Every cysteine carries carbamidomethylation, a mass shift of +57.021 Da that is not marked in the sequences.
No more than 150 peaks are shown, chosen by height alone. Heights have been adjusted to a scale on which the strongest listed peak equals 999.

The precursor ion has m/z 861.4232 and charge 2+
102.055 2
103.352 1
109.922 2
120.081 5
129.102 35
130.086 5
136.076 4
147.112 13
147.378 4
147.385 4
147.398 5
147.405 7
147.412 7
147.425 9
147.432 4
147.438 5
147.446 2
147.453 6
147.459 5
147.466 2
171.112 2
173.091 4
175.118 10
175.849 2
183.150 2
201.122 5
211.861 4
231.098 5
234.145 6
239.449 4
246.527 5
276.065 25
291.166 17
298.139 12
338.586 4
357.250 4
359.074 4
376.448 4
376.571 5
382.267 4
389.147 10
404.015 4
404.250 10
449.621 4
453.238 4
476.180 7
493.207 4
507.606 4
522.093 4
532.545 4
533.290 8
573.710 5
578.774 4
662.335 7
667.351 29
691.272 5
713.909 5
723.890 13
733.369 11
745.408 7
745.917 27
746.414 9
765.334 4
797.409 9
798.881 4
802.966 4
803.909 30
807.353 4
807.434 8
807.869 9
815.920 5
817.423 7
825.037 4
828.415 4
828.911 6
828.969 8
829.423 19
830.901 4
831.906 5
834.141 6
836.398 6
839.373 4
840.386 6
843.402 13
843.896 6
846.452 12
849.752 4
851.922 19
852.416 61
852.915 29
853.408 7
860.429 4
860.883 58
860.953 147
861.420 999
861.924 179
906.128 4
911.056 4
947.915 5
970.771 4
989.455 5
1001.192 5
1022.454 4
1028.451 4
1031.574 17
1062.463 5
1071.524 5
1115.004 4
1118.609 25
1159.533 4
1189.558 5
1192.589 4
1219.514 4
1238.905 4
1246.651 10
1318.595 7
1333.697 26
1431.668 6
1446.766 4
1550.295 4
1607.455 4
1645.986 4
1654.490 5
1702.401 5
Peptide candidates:
1. DCLSQSGKLAEELGSK (almost certain, 99%)
Modified residues: only the fixed ones
Formula: C70H120N20O28S
Calculated mass: 1720.8302 Da
Precursor mass error: +1.0 ppm
Explained intensity: 71%
Bonds covered: 14 of 15
Measured neutral mass: 1720.832 Da
Order not fixed by the main ion series: G7-K8
Explained peaks: 147.112 is y(1); 234.145 is y(2); 291.166 is y(3); 404.250 is y(4); 533.290 is y(5); 662.335 is y(6); 733.369 is y(7); 846.452 is y(8); 1031.574 is y(10); 1118.609 is y(11); 1246.651 is y(12); 1333.697 is y(13); 667.351 is y(13)++; 1446.766 is y(14); 723.890 is y(14)++; 803.909 is y(15)++; 276.065 is b(2); 389.147 is b(3); 476.180 is b(4); 691.272 is b(6); 989.455 is b(9); 1189.558 is b(11); 1318.595 is b(12); 1431.668 is b(13); 129.102 is y(1)-H2O; 130.086 is y(1)-NH3; 829.423 is y(8)-NH3; 852.416 is precursor-H2O++; 861.420 is precursor++; 171.112 is int LG; 201.122 is int LS; 102.055 is E immonium; 852.915 is precursor-H2O++ M+1; 861.924 is precursor++ M+1

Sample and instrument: Sample details: run type: standard. Spectra were acquired by HCD fragmentation. No biological sample was used; the peptides were synthesised.